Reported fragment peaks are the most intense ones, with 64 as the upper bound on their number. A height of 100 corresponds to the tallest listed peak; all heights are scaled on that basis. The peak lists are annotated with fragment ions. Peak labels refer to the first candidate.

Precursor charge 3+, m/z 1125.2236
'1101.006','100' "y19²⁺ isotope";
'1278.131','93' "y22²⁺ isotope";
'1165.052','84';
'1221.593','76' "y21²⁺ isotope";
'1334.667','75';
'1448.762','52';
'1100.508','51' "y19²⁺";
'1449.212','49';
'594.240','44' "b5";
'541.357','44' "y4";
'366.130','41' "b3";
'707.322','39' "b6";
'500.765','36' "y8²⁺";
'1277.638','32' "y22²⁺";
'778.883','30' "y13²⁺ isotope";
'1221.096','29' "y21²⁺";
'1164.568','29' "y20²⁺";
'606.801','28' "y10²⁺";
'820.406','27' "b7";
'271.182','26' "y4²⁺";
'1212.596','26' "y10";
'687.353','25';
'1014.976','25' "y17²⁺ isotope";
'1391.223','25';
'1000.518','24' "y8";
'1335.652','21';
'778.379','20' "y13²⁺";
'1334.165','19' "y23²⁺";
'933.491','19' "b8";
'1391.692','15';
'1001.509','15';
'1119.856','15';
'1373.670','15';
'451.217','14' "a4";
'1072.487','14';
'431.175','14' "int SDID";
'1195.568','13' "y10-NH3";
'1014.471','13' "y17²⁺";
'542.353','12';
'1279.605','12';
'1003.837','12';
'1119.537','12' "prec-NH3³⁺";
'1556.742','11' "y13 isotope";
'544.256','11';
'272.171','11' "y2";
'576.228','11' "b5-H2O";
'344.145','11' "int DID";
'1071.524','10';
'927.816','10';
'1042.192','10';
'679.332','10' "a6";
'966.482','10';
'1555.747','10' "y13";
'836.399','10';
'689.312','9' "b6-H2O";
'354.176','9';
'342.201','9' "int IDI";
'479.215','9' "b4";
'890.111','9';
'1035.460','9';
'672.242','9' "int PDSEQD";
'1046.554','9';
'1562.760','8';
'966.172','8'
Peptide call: YSDIDIILLKGDVEEDETIPDSEQDIRPR, almost certain
Modified residues: none; Chemical formula: C145H233N37O55; Calculated mass: 3372.6573 Da; Matched intensity: 65%; Cleavages seen: 14 of 28; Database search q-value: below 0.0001; Source protein: Transportin-1 (TNPO1, Q92973); Precursor neutral mass: 3372.649 Da; Residues whose order the peaks leave open: Y1-D3, G11-D12, V13-D16, E17-I19, P20-D21, S22-D25, I26-R27, P28-R29

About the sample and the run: Taxon: Homo sapiens. Sample details: strain: HEK293; material: cell lysate; extract: GFP-Trap affinity pull-down. The enzyme used for digestion was trypsin. The measurements used Q Exactive HF-X as the mass spectrometer and HCD for fragmentation.